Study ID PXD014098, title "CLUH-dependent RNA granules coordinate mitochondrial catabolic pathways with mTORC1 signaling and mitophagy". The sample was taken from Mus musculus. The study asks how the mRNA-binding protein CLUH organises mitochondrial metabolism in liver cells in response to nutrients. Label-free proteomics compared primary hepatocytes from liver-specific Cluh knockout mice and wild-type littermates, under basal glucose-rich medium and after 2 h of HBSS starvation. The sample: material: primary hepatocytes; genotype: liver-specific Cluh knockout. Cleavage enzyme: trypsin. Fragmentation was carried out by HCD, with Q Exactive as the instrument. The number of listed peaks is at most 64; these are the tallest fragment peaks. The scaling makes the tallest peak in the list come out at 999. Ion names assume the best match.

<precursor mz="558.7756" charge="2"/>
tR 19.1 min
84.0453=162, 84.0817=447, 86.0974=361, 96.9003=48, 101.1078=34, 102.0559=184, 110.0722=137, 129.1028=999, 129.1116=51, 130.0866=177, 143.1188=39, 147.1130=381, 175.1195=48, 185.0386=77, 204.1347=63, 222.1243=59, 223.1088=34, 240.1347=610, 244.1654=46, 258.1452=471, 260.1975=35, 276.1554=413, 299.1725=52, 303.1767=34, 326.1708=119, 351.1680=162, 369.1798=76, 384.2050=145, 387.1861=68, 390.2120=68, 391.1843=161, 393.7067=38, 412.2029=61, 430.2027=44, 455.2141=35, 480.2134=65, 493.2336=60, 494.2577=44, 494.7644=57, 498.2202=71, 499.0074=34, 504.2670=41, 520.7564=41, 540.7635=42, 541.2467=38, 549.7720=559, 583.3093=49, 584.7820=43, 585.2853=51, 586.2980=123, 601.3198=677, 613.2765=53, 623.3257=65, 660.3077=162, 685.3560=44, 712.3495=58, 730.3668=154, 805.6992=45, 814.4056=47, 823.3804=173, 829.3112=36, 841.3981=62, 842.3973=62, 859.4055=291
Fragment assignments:
immonium E-H2O	84.05
immonium K-NH3	84.08
immonium L/I	86.10
immonium K	101.11
a1	102.06
y1-H2O	129.10
y1-NH3	130.09
y1	147.11
b2-H2O	240.13
b2	258.15
y2	276.16
int(PLN(deam))	326.17
b3-H2O	369.18
b3	387.19
y3	391.18
b7-H2O^2+	412.20
y7^2+	430.20
int(EPLN(deam))	455.21
y8^2+	494.26
b4-H2O	498.22
y4	504.27
precursor-H2O^2+	549.77
y5-H2O	583.31
a5	585.29
y5	601.32
b5	613.28
y6-H2O	712.35
y6	730.37
b7-H2O	823.38
b7	841.40
b7 13C	842.40
y7	859.41
Match: EKEEPLN(deam)EK 99%
Modifications: deamidation on N7; Elemental formula: C47H77N11O20; Precursor error: +1.8 ppm; Share of listed intensity explained: 78%; Cleavages seen: 8 of 8; Source protein: Mitochondrial inner membrane m-AAA protease component AFG3L2 (Afg3l2, Q8JZQ2); Position in protein: 791-799; Taxon: Mus musculus; Neutral mass: 1115.537 Da; Order taken from the database: none